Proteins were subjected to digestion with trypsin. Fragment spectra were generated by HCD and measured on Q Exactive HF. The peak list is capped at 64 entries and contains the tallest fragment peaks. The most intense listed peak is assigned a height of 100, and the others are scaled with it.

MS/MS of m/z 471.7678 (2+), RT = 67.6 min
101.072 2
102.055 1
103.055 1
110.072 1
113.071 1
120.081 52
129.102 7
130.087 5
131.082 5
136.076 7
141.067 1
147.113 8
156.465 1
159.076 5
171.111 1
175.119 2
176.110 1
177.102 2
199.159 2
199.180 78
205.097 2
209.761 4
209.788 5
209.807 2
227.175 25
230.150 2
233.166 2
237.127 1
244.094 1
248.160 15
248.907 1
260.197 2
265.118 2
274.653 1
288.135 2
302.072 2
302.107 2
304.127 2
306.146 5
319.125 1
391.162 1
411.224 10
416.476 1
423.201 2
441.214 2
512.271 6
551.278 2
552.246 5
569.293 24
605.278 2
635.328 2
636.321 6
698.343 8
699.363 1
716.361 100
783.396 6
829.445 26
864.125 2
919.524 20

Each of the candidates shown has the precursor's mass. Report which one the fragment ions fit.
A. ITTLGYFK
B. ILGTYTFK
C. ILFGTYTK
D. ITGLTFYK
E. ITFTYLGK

C, ILFGTYTK. Matched b and y ions per candidate: 2 for A, 4 for B, 8 for C, 2 for D and 2 for E.

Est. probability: 0.99
Fragment ions: 716.361 y6+ | 199.180 a2+ | 120.081 imm(F) | 829.445 y7+ | 227.175 b2+ | 569.293 y5+ | 248.160 y2+ | 411.224 y3+ | 147.113 y1+ | 136.076 imm(Y) | 129.102 y1-H2O+ | 512.271 y4+ | 130.087 y1-NH3+ | 306.146 int FGT | 159.076 int GT | 131.082 int GT-CO | 265.118 int TY | 551.278 y5-H2O+ | 177.102 int FG-CO | 288.135 int FGT-H2O | 205.097 int FG | 230.150 y2-H2O+ | 141.067 int GT-H2O